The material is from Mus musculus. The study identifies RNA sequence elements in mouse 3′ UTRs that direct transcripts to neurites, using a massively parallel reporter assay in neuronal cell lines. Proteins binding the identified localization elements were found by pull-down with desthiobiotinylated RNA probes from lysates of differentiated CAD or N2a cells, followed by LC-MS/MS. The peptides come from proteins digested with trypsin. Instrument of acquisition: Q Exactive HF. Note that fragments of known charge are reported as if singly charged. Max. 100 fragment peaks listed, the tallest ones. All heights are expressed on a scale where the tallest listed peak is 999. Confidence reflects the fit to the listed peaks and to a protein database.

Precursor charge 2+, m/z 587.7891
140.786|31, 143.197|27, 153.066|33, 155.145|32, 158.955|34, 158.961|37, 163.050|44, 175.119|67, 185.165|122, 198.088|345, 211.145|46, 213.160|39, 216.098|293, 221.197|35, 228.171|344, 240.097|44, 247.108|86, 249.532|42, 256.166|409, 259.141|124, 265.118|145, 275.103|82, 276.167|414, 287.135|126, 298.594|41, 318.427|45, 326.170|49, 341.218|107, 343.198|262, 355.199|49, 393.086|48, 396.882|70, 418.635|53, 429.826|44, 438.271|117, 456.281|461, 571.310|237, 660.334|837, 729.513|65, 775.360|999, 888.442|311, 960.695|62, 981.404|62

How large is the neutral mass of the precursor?
(m/z − 1.00728) × 2 = 1173.564 Da.

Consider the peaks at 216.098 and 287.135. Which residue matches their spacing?
Taking the difference yields 71.037, in agreement with alanine (A), residue mass 71.037.

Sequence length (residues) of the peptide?
It contains 12 residues.

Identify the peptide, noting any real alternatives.
GSAALDAPTDTR
Confidence: confident

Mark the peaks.
ion	m/z
y1	175.119
b3-H2O	198.088
b3	216.098
internal-AAL	256.166
y2-NH3	259.141
y2	276.167
b4	287.135
internal-SAAL	343.198
y6	660.334
y7	775.360
y8	888.442

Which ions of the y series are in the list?
y1, y2, y6, y7 and y8.